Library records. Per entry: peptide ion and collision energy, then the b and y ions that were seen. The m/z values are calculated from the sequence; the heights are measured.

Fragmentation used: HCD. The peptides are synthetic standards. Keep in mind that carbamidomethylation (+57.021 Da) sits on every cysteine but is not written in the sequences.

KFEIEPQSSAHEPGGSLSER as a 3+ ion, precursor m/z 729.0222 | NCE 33
175.119 <162> = y1;
276.171 <37> = b2;
304.162 <14> = y2;
353.180 <15> = y7++;
391.194 <15> = y3;
401.706 <46> = y8++;
405.213 <44> = b3;
504.278 <15> = y4;
518.297 <16> = b4;
534.757 <23> = y10++;
570.276 <15> = y11++;
591.310 <13> = y5;
627.809 <101> = b11++;
647.340 <61> = b5;
648.331 <38> = y6;
657.308 <48> = y13++;
692.331 <124> = b12++;
705.353 <67> = y7;
769.863 <383> = y15++;
802.405 <999> = y8;
834.385 <54> = y16++;
890.927 <41> = y17++;
931.448 <171> = y9;
955.448 <91> = y18++;
1028.982 <74> = y19++;
1046.515 <17> = b9;
1068.507 <127> = y10;
1117.552 <151> = b10;
1139.544 <42> = y11;
1226.576 <68> = y12;
1254.611 <14> = b11;
1313.608 <80> = y13;
1383.654 <18> = b12;
1441.667 <12> = y14;
1538.719 <62> = y15

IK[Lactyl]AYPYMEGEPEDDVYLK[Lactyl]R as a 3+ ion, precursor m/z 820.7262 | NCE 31
175.119 <999> = y1;
314.207 <358> = b2;
375.235 <173> = y2;
385.245 <248> = b3;
488.319 <240> = y3;
548.308 <213> = b4;
563.268 <109> = b9++;
603.804 <214> = y9++;
627.789 <30> = b10++;
645.361 <200> = b5;
651.382 <315> = y4;
808.424 <375> = b6;
865.478 <114> = y6;
939.464 <398> = b7;
980.505 <392> = y7;
1068.507 <323> = b8;
1109.547 <237> = y8;
1143.530 <17> = b18++;
1206.600 <623> = y9;
1254.571 <851> = b10;
1392.664 <10> = y11;
1521.707 <16> = y12

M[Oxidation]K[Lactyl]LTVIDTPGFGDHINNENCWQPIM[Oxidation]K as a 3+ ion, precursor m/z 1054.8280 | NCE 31
147.113 <81> = y1;
294.148 <285> = y2;
348.159 <939> = b2;
407.232 <29> = y3;
445.239 <34> = b7++;
461.243 <999> = b3;
504.285 <798> = y4;
562.291 <188> = b4;
632.344 <21> = y5;
661.359 <119> = b5;
774.443 <61> = b6;
781.858 <40> = y12++;
800.887 <22> = b14++;
818.423 <28> = y6;
914.451 <28> = b16++;
936.412 <10> = y15++;
990.518 <46> = b8;
1087.570 <43> = b9;
1092.496 <8> = y8;
1301.097 <26> = y22++;
1330.099 <165> = b22++

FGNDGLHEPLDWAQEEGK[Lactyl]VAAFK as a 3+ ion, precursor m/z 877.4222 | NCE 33
147.113 <394> = y1;
205.097 <164> = b2;
294.181 <530> = y2;
319.140 <68> = b3;
365.218 <483> = y3;
434.167 <96> = b4;
436.255 <926> = y4;
535.324 <536> = y5;
598.273 <213> = b11++;
691.312 <95> = b12++;
726.831 <147> = b13++;
735.440 <98> = y6;
741.331 <376> = b7;
792.461 <864> = y7;
870.374 <901> = b8;
921.504 <868> = y8;
967.427 <107> = b9;
1048.471 <246> = b18++;
1050.547 <797> = y9;
1080.511 <264> = b10;
1178.605 <403> = y10;
1195.538 <999> = b11;
1249.642 <179> = y11;
1381.617 <279> = b12;
1452.654 <322> = b13

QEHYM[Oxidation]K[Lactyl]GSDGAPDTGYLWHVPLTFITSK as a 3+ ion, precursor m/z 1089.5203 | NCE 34
147.113 <401> = y1;
234.145 <216> = y2;
298.176 <203> = y5++;
335.193 <302> = y3;
395.167 <216> = b3;
906.529 <999> = y8;
1005.598 <246> = y9;
1142.657 <175> = y10;
1292.521 <200> = b11

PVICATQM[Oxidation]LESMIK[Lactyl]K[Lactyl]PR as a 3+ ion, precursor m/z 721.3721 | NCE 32
175.119 <347> = y1;
197.128 <499> = b2;
272.172 <690> = y2;
310.213 <130> = b3;
336.706 <64> = y4++;
393.248 <321> = y5++;
472.288 <573> = y3;
541.281 <159> = b5;
672.404 <999> = y4;
770.387 <5> = b7;
785.488 <701> = y5;
811.418 <23> = y12++;
845.914 <22> = b14++;
916.528 <297> = y6;
1003.560 <829> = y7;
1033.028 <12> = y16++;
1132.603 <341> = y8;
1245.687 <117> = y9;
1392.723 <26> = y10;
1520.781 <8> = y11

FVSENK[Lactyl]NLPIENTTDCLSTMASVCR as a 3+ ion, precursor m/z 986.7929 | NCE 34
175.119 <567> = y1;
247.144 <187> = b2;
592.288 <999> = y5;
777.378 <192> = b6;
891.421 <212> = b7;
1004.505 <450> = b8;
1299.549 <330> = y11;
1615.687 <152> = y14

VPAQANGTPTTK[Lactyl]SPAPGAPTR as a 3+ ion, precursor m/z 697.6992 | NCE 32
175.119 <212> = y1;
197.128 <117> = b2;
268.166 <27> = b3;
276.167 <23> = y2;
299.669 <380> = y6++;
373.219 <80> = y3;
383.714 <66> = y8++;
396.224 <22> = b4;
427.230 <60> = y9++;
444.257 <17> = y4;
467.261 <15> = b5;
501.278 <59> = y5;
577.812 <60> = y11++;
598.331 <629> = y6;
638.326 <36> = b7;
669.368 <204> = y7;
676.862 <11> = y13++;
766.421 <999> = y8;
836.426 <12> = b9;
853.453 <335> = y9;
908.465 <28> = b19++;
912.466 <10> = y18++;
1038.521 <238> = b11;
1053.569 <90> = y10;
1154.616 <28> = y11;
1255.664 <12> = y12

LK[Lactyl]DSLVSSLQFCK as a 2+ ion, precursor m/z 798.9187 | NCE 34
147.113 <364> = y1;
314.207 <999> = b2;
429.234 <547> = b3;
516.266 <188> = b4;
725.866 <79> = b12++

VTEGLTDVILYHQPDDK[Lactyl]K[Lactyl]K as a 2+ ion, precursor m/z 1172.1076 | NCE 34
147.113 <90> = y1;
201.123 <129> = b2;
347.229 <276> = y2;
387.187 <167> = b4;
500.271 <50> = b5;
547.345 <223> = y3;
662.372 <165> = y4;
716.346 <170> = b7;
777.399 <39> = y5;
814.438 <33> = y12++;
815.415 <129> = b8;
874.452 <999> = y6;
928.499 <62> = b9;
1002.510 <83> = y7;
1007.528 <44> = y16++;
1122.573 <44> = y18++;
1139.569 <323> = y8;
1302.632 <343> = y9;
1341.705 <45> = b12;
1415.717 <270> = y10;
1469.763 <38> = b13;
1528.801 <164> = y11;
1627.869 <67> = y12;
1742.896 <46> = y13;
1796.870 <47> = b16;
1843.944 <70> = y14

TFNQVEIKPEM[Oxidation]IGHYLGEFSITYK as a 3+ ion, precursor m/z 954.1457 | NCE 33
147.113 <999> = y1;
249.123 <527> = b2;
310.176 <419> = y2;
363.166 <316> = b3;
411.224 <500> = y3;
491.225 <376> = b4;
611.340 <250> = y5;
944.472 <281> = y8;
950.961 <246> = y16++;
1057.556 <449> = y9;
1057.568 <449> = b9;
1220.620 <275> = y10